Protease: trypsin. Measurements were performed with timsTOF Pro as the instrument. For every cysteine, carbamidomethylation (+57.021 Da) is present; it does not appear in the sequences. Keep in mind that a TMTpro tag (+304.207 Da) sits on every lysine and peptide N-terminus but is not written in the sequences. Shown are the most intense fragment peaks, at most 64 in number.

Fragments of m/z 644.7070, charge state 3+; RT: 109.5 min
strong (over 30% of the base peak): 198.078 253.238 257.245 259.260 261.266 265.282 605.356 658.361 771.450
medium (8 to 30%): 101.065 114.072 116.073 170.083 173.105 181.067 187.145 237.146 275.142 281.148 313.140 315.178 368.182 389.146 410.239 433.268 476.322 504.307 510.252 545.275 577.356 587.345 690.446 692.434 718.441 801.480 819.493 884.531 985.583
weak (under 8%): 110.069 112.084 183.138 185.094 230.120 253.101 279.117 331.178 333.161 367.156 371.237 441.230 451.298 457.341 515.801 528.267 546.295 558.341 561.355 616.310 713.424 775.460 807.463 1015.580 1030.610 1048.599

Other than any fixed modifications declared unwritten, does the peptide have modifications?
None to report.

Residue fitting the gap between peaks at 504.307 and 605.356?
The residue mass of threonine (T) is 101.048, which matches the gap of 101.049.

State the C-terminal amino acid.
It is arginine (R).

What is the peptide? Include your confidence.
1) QATLTQTLLIQNGAR [0.99]

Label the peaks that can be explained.
b3 (605.356), y7 (771.450), y6 (658.361), b5 (819.493), y9 (985.583), y8 (884.531), b4 (718.441), b1 (433.268), y5 (545.275), b2 (504.307), b3-18 (587.345), b5-18 (801.480), a4 (690.446), a2 (476.322), a3 (577.356), b7 (1048.599)

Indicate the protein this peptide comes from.
Integrin alpha-5 (Itga5, A0A061IJ01), residues 570 to 584; the same sequence is also encoded elsewhere (other genes: 2).

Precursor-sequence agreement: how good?
The mass error is -6.9 ppm, as the calculated m/z is 644.7114.